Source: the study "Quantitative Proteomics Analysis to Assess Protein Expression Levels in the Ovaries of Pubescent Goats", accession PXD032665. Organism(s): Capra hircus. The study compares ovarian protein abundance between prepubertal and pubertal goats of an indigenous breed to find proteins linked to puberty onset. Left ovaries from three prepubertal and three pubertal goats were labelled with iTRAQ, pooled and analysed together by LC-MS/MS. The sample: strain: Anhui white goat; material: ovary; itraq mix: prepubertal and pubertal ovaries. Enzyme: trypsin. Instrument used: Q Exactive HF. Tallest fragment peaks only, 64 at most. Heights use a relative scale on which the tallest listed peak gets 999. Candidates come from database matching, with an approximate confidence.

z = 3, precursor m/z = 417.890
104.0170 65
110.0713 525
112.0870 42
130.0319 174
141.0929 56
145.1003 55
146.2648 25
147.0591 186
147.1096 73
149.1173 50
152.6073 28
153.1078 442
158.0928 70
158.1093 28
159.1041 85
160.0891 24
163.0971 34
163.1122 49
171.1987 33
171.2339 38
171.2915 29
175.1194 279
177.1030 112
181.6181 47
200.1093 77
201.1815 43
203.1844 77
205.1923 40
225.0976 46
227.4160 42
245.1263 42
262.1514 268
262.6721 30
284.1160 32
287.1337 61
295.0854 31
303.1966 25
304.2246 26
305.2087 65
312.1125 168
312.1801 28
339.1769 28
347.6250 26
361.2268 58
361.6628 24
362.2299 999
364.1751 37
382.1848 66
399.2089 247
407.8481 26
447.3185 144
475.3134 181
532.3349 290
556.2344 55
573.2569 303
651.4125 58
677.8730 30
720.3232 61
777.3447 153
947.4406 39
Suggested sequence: [iTRAQ8plex]-GLGFC[Propionamide]HSR, highly likely
Modified residues: an iTRAQ 8-plex tag on the N-terminus and propionamide on C5 | Calculated mass: 1250.6497 Da | Share of listed intensity explained: 63% | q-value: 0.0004 | Neutral mass: 1250.648 Da
Peaks accounted for:
104.0170 65 unknown
110.0713 525 H immonium
112.0870 42 R-NH3 immonium
130.0319 174 unknown
141.0929 56 unknown
145.1003 55 unknown
146.2648 25 unknown
147.0591 186 unknown
147.1096 73 unknown
149.1173 50 unknown
152.6073 28 unknown
153.1078 442 unknown
158.0928 70 y1-NH3
158.1093 28 unknown
159.1041 85 unknown
160.0891 24 unknown
163.0971 34 unknown
163.1122 49 unknown
171.1987 33 unknown
171.2339 38 unknown
171.2915 29 unknown
175.1194 279 y1
177.1030 112 unknown
181.6181 47 unknown
200.1093 77 y3(2+)
201.1815 43 unknown
203.1844 77 unknown
205.1923 40 unknown
225.0976 46 HS internal
227.4160 42 unknown
245.1263 42 y2-NH3
262.1514 268 y2
262.6721 30 unknown
284.1160 32 C[Propionamide]H-CO internal
287.1337 61 y4(2+)
295.0854 31 unknown
303.1966 25 unknown
304.2246 26 unknown
305.2087 65 unknown
312.1125 168 C[Propionamide]H internal
312.1801 28 unknown
339.1769 28 unknown
347.6250 26 unknown
361.2268 58 unknown
361.6628 24 unknown
362.2299 999 b1
364.1751 37 unknown
382.1848 66 y3-NH3
399.2089 247 y3
407.8481 26 unknown
447.3185 144 a2
475.3134 181 b2
532.3349 290 b3
556.2344 55 y4-NH3
573.2569 303 y4
651.4125 58 unknown
677.8730 30 unknown
720.3232 61 y5
777.3447 153 y6
947.4406 39 unknown